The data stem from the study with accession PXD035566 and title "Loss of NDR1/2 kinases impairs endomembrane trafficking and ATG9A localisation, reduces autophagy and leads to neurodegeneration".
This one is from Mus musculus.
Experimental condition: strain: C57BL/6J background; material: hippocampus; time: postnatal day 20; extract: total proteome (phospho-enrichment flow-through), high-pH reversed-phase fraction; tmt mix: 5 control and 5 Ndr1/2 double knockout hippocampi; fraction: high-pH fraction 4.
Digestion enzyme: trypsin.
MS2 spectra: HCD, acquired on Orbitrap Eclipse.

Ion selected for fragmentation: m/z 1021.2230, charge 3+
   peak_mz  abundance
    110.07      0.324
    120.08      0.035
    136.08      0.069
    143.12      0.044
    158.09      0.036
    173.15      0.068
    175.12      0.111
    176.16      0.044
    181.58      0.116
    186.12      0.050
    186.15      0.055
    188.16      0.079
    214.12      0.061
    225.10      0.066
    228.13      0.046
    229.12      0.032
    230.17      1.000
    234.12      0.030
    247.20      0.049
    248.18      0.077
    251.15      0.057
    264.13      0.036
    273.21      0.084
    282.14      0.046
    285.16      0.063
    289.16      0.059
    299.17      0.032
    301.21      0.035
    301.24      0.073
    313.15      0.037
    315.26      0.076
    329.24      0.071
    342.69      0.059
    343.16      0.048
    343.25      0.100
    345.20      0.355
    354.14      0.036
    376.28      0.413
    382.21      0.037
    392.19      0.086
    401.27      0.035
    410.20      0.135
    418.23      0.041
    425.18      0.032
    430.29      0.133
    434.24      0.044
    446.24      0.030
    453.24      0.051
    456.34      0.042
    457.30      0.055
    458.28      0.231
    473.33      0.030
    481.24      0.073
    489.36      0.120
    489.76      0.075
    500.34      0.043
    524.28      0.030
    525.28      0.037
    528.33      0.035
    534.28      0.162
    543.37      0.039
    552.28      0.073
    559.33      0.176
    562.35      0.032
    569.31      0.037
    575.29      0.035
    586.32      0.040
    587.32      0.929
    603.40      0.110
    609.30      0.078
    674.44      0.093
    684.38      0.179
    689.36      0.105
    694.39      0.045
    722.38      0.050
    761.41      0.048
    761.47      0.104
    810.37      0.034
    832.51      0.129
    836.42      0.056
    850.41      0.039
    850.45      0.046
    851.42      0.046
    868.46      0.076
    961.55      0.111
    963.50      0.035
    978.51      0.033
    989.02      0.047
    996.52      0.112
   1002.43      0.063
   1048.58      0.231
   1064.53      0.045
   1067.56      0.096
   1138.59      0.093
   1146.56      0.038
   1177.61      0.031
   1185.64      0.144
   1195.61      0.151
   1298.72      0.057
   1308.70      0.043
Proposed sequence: (+229.16)-DLEPPSQAAGINVEIIHSEASANLK(+229.16)
Estimated probability: 0.99
Modified residues: a TMT 6/10/11-plex tag on the N-terminus and a TMT 6/10/11-plex tag on K25
Molecular formula: C128[13C]8H223N33[15N]2O44
Mass error: -0.8 ppm
Share of listed intensity explained: 68%
Protein: Inverted formin-2 (Inf2, Q0GNC1)
Protein positions: 854-878
Taxon: Mus musculus
Annotated peaks: [(376.28, "y1"), (489.36, "y2"), (603.40, "y3"), (674.44, "y4"), (761.47, "y5"), (832.51, "y6"), (961.55, "y7"), (1048.58, "y8"), (1185.64, "y9"), (1298.72, "y10"), (345.20, "b1"), (458.28, "b2"), (587.32, "b3"), (684.38, "b4"), (868.46, "b6"), (996.52, "b7"), (1067.56, "b8"), (1138.59, "b9"), (1195.61, "b10"), (1308.70, "b11"), (569.31, "b3-H2O"), (850.45, "b6-H2O"), (978.51, "b7-H2O"), (1177.61, "b10-H2O"), (430.29, "a2"), (559.33, "a3"), (186.12, "int. NV-CO"), (214.12, "int. NV"), (225.10, "int. HS"), (228.13, "int. IN"), (229.12, "int. VE"), (251.15, "int. IH"), (264.13, "int. PPS-H2O"), (282.14, "int. PPS"), (285.16, "int. GIN"), (299.17, "int. ANL"), (313.15, "int. PSQ"), (343.16, "int. NVE"), (354.14, "int. HSE"), (410.20, "int. PPSQ"), (425.18, "int. HSEA"), (481.24, "int. PPSQA"), (552.28, "int. PPSQAA"), (110.07, "imm. H"), (230.17, "tag ion")]